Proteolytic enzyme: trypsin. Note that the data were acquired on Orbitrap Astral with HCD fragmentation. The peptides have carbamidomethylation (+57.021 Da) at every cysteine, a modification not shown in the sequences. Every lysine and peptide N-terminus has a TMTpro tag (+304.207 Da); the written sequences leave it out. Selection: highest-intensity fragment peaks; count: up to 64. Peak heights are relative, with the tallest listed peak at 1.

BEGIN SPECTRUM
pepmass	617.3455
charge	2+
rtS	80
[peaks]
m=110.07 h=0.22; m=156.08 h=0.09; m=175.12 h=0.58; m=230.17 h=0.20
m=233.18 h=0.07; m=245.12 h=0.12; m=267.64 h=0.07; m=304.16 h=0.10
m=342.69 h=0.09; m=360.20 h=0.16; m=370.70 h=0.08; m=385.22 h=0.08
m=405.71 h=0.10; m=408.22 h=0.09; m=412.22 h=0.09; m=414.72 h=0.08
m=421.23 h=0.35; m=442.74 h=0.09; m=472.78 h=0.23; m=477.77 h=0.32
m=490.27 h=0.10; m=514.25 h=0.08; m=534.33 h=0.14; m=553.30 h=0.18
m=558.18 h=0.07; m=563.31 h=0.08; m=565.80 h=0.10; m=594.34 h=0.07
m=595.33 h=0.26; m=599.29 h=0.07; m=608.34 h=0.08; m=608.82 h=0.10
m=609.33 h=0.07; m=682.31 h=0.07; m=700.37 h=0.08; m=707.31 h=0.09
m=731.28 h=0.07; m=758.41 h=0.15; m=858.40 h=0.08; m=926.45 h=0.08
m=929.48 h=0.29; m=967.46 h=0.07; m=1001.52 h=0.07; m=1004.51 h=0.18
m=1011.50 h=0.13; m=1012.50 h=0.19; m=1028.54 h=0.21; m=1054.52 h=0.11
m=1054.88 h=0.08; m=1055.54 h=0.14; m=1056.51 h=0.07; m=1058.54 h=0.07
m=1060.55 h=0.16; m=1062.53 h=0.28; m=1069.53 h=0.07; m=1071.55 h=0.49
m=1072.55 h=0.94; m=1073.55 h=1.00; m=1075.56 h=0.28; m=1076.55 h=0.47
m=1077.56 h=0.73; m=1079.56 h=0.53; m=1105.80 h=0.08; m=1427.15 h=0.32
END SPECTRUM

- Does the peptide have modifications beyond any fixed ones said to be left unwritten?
  No, none.

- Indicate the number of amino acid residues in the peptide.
  A total of 8 residues.

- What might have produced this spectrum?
  TQHSTLSR, 99%

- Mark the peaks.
  * 175.12 = y1
* 563.31 = y5
* 700.37 = y6
* 414.72 = y7++
* 534.33 = b2
* 758.41 = b4
* 245.12 = y2-NH3
* 405.71 = y7-H2O++
* 370.70 = b4-H2O++
* 421.23 = b5-H2O++
* 477.77 = b6-H2O++
* 608.34 = parent-H2O++
* 110.07 = Imm-H